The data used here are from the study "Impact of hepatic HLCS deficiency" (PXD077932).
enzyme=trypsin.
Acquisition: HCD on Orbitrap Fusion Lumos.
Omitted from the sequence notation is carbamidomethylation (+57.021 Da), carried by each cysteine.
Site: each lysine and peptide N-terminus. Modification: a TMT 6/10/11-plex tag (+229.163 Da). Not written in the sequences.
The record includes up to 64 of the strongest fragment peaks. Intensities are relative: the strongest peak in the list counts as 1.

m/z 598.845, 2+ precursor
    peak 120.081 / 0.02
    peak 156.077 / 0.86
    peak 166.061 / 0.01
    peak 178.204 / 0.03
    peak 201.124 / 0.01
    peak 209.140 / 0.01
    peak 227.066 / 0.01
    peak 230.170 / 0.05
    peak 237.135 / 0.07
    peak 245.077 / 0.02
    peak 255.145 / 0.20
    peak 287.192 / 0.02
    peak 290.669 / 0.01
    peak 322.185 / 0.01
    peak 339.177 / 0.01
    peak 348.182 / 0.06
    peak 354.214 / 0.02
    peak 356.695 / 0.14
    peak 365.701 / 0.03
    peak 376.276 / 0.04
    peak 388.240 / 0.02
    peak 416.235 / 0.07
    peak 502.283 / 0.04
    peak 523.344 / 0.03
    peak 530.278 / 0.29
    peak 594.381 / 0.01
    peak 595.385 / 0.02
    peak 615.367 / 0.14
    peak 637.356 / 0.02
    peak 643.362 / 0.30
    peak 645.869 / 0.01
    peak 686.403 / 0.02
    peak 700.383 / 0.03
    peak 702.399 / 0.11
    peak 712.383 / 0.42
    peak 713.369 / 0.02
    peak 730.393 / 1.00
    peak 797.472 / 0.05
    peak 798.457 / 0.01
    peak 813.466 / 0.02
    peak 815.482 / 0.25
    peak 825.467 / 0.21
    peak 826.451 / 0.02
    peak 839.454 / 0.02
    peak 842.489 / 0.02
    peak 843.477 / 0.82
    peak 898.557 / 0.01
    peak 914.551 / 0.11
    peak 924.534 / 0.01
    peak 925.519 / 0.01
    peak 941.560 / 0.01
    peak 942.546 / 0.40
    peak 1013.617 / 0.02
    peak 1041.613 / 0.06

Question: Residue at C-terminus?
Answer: The residue is histidine (H).

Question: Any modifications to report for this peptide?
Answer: No, nothing to report.

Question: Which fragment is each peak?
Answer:
730.393 b5
156.077 y1
843.477 b6
712.383 b5-H2O
942.546 b7
643.362 b4
530.278 b3
815.482 a6
825.467 b6-H2O
255.145 y2
615.367 a4
702.399 a5
914.551 a7
416.235 b2
237.135 y2-H2O
1041.613 b8
230.170 intact tag
502.283 a3
388.240 a2
826.451 b6-NH3
354.214 y3
287.192 b1
713.369 b5-NH3
1013.617 a8
201.124 int(LS)
924.534 b7-H2O
925.519 b7-NH3

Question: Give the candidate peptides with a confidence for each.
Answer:
  GENLSLVVH (0.99)

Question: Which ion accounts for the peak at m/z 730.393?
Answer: That peak, m/z 730.393, is b5: the first 5 residues (GENLS), charge 1+.

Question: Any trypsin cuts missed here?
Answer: None were missed.

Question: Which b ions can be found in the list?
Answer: b1, b2, b3, b4, b5, b6, b7 and b8.